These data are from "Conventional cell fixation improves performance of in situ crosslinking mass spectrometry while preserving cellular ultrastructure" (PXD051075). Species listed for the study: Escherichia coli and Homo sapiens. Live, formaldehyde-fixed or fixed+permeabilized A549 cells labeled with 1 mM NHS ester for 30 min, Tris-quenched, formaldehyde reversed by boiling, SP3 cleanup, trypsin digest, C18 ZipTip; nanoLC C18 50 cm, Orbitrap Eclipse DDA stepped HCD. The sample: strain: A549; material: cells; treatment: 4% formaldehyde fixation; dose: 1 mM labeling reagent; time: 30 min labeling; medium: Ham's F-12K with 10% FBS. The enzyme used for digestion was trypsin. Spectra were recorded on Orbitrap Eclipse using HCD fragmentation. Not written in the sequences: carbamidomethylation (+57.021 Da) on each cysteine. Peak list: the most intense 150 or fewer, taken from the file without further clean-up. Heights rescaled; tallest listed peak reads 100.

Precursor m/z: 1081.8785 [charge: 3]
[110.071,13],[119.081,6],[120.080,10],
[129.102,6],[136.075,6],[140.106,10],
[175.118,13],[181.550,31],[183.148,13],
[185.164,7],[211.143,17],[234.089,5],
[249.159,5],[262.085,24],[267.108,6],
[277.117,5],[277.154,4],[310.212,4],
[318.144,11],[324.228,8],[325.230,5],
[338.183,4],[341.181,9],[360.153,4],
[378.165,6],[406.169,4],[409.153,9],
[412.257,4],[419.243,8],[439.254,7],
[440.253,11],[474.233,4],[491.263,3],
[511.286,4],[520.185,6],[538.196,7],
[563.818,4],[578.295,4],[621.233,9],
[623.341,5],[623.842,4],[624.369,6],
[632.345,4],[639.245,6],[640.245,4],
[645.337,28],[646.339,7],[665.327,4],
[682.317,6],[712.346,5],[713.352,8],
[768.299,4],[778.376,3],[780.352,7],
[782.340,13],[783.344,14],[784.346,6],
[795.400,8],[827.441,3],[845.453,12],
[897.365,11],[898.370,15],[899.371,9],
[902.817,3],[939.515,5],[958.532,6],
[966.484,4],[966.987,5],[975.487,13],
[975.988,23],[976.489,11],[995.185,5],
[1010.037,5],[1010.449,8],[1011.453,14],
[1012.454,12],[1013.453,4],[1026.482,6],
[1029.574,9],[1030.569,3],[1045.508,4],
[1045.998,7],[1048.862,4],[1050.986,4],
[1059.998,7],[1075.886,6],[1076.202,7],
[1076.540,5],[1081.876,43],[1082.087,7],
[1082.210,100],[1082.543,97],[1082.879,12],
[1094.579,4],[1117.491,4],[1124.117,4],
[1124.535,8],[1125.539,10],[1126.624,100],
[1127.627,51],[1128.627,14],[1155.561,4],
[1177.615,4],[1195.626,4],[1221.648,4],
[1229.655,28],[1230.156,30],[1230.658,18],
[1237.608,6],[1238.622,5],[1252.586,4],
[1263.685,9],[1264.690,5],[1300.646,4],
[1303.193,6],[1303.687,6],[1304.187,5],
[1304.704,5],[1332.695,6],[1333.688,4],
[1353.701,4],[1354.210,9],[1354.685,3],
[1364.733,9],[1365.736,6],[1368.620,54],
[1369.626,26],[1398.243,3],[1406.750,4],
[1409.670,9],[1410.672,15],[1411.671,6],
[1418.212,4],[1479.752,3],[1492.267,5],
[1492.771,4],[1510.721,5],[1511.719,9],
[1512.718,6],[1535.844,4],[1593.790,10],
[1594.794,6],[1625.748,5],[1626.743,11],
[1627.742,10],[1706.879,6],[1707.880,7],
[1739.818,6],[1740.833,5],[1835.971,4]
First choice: TCFETFPDKVAIQLNDTHPALSIPELMR
Confidence: 99%
Chemical formula: C144H227N37O44S2
Precursor error: +1.0 ppm
Intensity explained: 57%
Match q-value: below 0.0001
Source protein: Glycogen phosphorylase, brain form (PYGB, P11216)
Location: 325-352
Taxon: Homo sapiens
Neutral mass: 3242.614 Da
Order not shown by the fragments: T1-C2, P7-V10, A11-I12, S22-I23, P24-E25, L26-M27
Annotated peaks: parent+++ iso1 (1082.210) | y10 (1126.624) | parent+++ iso2 (1082.543) | y10 iso1 (1127.627) | parent+++ (1081.876) | y22++ iso1 (1230.156) | y22++ (1229.655) | y5 (645.337) | b2 (262.085) | y22++ iso2 (1230.658) | int(IP) (211.143) | b12 iso1 (1410.672) | y10 iso2 (1128.627) | int(IP-CO) (183.148) | y1 (175.118) | H immonium (110.071) | parent+++ iso3 (1082.879) | y7 (845.453) | y14 (1593.790) | F immonium (120.080) | y12 (1364.733) | b3 (409.153) | b5-H2O (621.233) | y9 (1029.574) | int(PDK) (341.181) | y11 (1263.685) | b12 (1409.670) | y3 (419.243) | b4 (538.196) | parent-NH3+++ (1076.202) | y15 iso1 (1707.880) | y5 iso1 (646.339) | b5 (639.245) | y23++ (1303.193) | y12 iso1 (1365.736) | b12 iso2 (1411.671) | int(FET) (378.165) | y8 (958.532) | y14 iso1 (1594.794) | y15 (1706.879) | b4-H2O (520.185) | int(PDKVAI) (624.369) | y23++ iso1 (1303.687) | y23++ iso2 (1304.187) | y11 iso1 (1264.690) | y18++ (1010.037) | int(FE) (277.117) | y11-H2O++ (623.341) | a2 (234.089) | parent-NH3+++ iso1 (1076.540) | int(FPD) (360.153) | int(PDKVA) (511.286) | b6-H2O (768.299) | b18-NH3++ (1050.986) | y11++ (632.345) | y11-H2O++ iso1 (623.842) | y10++ (563.818) | int(VAIQ) (412.257) | b5 iso1 (640.245) | y9 iso1 (1030.569) | y7-H2O (827.441) | y13 (1479.752)
Probable second peptide in the scan: IYFGSNIPNMFVDSSCALK (2+), giving b2 (277.154) | y4 (491.263) | y5 (578.295) | y6 (665.327) | b6 (682.317) | y7 (780.352) | b7 (795.400) | y9 (1026.482) | y12 (1368.620)